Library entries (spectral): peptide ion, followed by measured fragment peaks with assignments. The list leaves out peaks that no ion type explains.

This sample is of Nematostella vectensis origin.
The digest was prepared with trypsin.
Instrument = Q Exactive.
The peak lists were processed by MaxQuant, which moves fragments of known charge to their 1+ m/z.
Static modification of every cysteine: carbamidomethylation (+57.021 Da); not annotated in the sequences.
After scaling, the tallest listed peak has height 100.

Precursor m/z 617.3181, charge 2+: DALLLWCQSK
86.097 / 100 = imm L/I | 129.102 / 10 = y1-H2O | 130.087 / 5 = y1-NH3 | 147.113 / 12 = y1 | 159.076 / 38 = a2 |
159.091 / 8 = imm W | 187.071 / 92 = b2 | 199.181 / 15 = int. LL-CO | 227.175 / 12 = int. LL | 234.145 / 6 = y2 |
272.159 / 13 = a3 | 289.095 / 6 = int. CQ | 300.155 / 90 = b3 | 344.193 / 5 = y3-H2O | 345.176 / 6 = y3-NH3 |
347.116 / 3 = int. WC | 362.203 / 10 = y3 | 413.239 / 22 = b4 | 522.233 / 33 = y4 | 708.313 / 66 = y5 |
821.398 / 74 = y6 | 934.478 / 32 = y7 | 1047.574 / 8 = y8
Assignment confidence: 0.99